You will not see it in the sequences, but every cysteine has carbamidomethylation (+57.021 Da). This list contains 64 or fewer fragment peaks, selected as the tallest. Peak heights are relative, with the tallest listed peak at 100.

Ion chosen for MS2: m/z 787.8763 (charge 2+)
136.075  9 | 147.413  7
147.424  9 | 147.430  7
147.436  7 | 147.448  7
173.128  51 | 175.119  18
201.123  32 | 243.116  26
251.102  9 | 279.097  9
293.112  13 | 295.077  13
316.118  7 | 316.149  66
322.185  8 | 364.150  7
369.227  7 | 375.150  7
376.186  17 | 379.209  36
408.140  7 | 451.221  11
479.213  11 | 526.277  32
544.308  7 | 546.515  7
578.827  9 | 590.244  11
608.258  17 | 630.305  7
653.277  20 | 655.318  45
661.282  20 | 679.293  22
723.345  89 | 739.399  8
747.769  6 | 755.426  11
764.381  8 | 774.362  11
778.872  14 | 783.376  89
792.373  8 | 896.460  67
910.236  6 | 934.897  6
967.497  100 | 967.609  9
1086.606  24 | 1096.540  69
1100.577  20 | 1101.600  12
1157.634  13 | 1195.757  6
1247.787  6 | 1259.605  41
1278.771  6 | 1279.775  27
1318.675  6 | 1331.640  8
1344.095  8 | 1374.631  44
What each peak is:
- 967.497: y8
- 783.376: y6
- 1096.540: y9
- 896.460: y7
- 316.149: b3
- 173.128: a2
- 655.318: y5
- 1374.631: y11
- 1259.605: y10
- 379.209: y3
- 526.277: y4
- 201.123: b2
- 679.293: b6
- 661.282: b6-H2O
- 175.119: y1
- 608.258: b5
- 778.872: parent-H2O++
- 293.112: int YE
- 590.244: b5-H2O
- 479.213: b4
- 774.362: b7-H2O
- 451.221: a4
- 251.102: int DY-CO
- 136.075: immonium Y
- 279.097: int DY
- 764.381: a7
- 322.185: y2
- 792.373: b7
- 408.140: int DYE
- 364.150: int YEA
- 630.305: y10++
Top candidate: SLDYEALQEFGFR
ID confidence: 0.99
Mods: none
Molecular formula: C72H103N17O23
Calculated mass: 1573.7413 Da
Residues the ladder does not order: S1-L2

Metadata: Fragmentation | HCD. Sample: chemically synthesised peptides.